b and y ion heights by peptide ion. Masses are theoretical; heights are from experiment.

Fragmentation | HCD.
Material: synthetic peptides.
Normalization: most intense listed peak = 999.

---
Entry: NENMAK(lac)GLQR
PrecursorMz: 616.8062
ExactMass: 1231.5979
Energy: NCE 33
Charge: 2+
MZ: [175.12, 244.09, 303.18, 358.14, 372.72, 416.26, 438.24, 473.28, 489.18, 560.21, 673.40, 744.44, 875.48, 989.52, 1118.56]
ab: [350, 543, 121, 301, 24, 63, 23, 830, 75, 35, 705, 999, 614, 856, 229]
annotation: ["y1", "b2", "y2", "b3", "y6++", "y3", "y7++", "y4", "b4", "b5", "y5", "y6", "y7", "y8", "y9"]

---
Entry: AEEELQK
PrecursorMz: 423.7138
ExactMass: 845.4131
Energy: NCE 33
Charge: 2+
MZ: [147.11, 201.09, 259.15, 275.17, 330.13, 388.26, 459.17, 517.30, 646.34]
ab: [951, 154, 121, 580, 136, 648, 74, 999, 478]
annotation: ["y1", "b2", "y4++", "y2", "b3", "y3", "b4", "y4", "y5"]

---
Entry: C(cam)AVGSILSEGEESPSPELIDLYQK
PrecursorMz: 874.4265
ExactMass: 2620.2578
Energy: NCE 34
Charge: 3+
MZ: [147.11, 232.08, 275.17, 331.14, 438.23, 475.20, 551.32, 559.81, 588.28, 651.85, 666.35, 701.37, 779.43, 892.51, 1021.56, 1118.61, 1205.64, 1302.69, 1389.73, 1518.77]
ab: [405, 570, 154, 458, 514, 127, 298, 537, 295, 110, 619, 188, 328, 540, 189, 999, 306, 930, 200, 108]
annotation: ["y1", "b2", "y2", "b3", "y3", "b5", "y4", "y9++", "b6", "y11++", "y5", "b7", "y6", "y7", "y8", "y9", "y10", "y11", "y12", "y13"]

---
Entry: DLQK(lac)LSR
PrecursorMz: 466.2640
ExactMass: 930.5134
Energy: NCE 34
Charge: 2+
MZ: [175.12, 229.12, 262.15, 357.18, 375.24, 557.29, 575.35, 703.41]
ab: [999, 177, 387, 55, 463, 65, 825, 785]
annotation: ["y1", "b2", "y2", "b3", "y3", "b4", "y4", "y5"]

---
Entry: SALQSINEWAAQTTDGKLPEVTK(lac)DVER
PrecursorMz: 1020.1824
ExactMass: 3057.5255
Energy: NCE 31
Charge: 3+
MZ: [159.08, 175.12, 272.16, 304.16, 400.22, 403.23, 459.75, 487.25, 572.80, 600.34, 693.39, 714.38, 718.37, 721.90, 779.41, 819.42, 829.93, 843.42, 880.46, 901.44, 918.49, 944.49, 980.01, 1006.51, 1015.52, 1047.53, 1108.56, 1144.58, 1173.08, 1230.11, 1257.67, 1286.65, 1299.63, 1328.66, 1330.16, 1385.76, 1394.19, 1400.68, 1442.78, 1557.81, 1616.76, 1658.86]
ab: [385, 306, 674, 72, 298, 161, 46, 183, 103, 155, 15, 22, 100, 23, 112, 144, 8, 72, 171, 61, 123, 55, 215, 23, 475, 116, 512, 999, 275, 925, 182, 202, 68, 12, 739, 5, 60, 40, 150, 76, 20, 11]
annotation: ["b2", "y1", "b3", "y2", "b4", "y3", "y7++", "b5", "y9++", "b6", "y11++", "b7", "y5", "y12++", "y13++", "y6", "y14++", "b8", "y15++", "b17++", "y7", "y16++", "y17++", "b19++", "y18++", "y8", "y19++", "y9", "y20++", "y21++", "y10", "y22++", "b12", "b24++", "y23++", "y11", "y24++", "b13", "y12", "y13", "b15", "y14"]